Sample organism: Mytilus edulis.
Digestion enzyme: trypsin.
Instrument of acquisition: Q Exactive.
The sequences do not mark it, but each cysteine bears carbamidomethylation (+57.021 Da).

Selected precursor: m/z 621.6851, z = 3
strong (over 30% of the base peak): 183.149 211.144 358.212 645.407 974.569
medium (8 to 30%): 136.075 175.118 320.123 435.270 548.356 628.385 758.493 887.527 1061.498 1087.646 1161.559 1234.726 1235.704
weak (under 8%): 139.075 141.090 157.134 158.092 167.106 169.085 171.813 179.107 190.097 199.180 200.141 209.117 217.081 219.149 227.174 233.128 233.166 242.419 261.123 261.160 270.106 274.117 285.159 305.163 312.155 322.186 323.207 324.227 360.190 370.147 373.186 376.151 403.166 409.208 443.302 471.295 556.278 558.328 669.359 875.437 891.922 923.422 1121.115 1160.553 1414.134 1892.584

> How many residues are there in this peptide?
It has 16 residues.

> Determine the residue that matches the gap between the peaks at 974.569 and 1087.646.
The gap is 113.077, which matches leucine or isoleucine (L/I), residue mass 113.084.

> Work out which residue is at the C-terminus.
Residue: arginine (R).

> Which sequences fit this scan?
{"GDFVPIFLSEIPLLFR": 0.99}

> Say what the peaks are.
m/z 158.092: y1-NH3
m/z 175.118: y1
m/z 183.149: internal PI-CO
m/z 199.180: internal LL-CO
m/z 211.144: internal PI
m/z 217.081: internal SE
m/z 227.174: internal LL
m/z 233.166: internal IF-CO
m/z 261.160: internal IF
m/z 305.163: y2-NH3
m/z 320.123: b3
m/z 322.186: y2
m/z 323.207: y5++
m/z 324.227: internal IPL
m/z 358.212: internal PIF
m/z 435.270: y3
m/z 471.295: internal PIFL
m/z 548.356: y4
m/z 558.328: internal PIFLS
m/z 628.385: y5-NH3
m/z 645.407: y5
m/z 758.493: y6
m/z 887.527: y7
m/z 974.569: y8
m/z 1087.646: y9
m/z 1234.726: y10

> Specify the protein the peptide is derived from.
Acetyl-CoA hydrolase/transferase N-terminal domain-containing protein (MEDL_43180, A0A8S3T9Y1), residues 134 to 149.

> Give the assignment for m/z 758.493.
What appears at m/z 758.493 is y6, namely the last 6 residues (IPLLFR), charge 1+.

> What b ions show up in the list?
b3.